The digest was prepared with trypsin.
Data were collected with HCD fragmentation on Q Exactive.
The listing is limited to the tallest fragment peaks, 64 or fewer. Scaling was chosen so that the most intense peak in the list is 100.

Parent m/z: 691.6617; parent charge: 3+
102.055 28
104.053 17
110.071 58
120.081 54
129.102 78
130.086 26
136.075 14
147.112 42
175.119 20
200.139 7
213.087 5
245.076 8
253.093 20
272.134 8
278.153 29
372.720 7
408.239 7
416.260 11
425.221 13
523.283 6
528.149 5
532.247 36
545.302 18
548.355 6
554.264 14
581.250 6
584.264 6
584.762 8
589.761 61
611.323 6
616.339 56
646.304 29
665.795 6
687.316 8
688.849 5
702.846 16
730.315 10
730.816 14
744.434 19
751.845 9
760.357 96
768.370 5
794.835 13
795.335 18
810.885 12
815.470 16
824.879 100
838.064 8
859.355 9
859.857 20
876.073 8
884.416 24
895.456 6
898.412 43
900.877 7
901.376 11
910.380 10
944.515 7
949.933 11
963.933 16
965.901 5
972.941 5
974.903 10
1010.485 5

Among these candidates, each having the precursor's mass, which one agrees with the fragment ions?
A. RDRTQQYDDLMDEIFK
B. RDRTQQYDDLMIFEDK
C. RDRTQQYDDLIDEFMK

Answer: C (RDRTQQYDDLIDEFMK). b and y ion matches: 8 for A, 9 for B and 15 for C.

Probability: 99%
Peak identities:
* 102.055 = imm(E)
* 104.053 = imm(M)
* 120.081 = imm(F)
* 129.102 = y1-H2O
* 130.086 = y1-NH3
* 136.075 = imm(Y)
* 147.112 = y1
* 245.076 = DE internal
* 272.134 = b2
* 278.153 = y2
* 425.221 = y3
* 532.247 = b8 2+
* 554.264 = y4
* 581.250 = b9-NH3 2+
* 589.761 = b9 2+
* 646.304 = b10 2+
* 702.846 = b11 2+
* 751.845 = b12-NH3 2+
* 760.357 = b12 2+
* 768.370 = b6-NH3
* 824.879 = b13 2+
* 895.456 = y7
* 898.412 = b14 2+
* 949.933 = y15-H2O 2+
* 963.933 = b15 2+
* 1010.485 = y8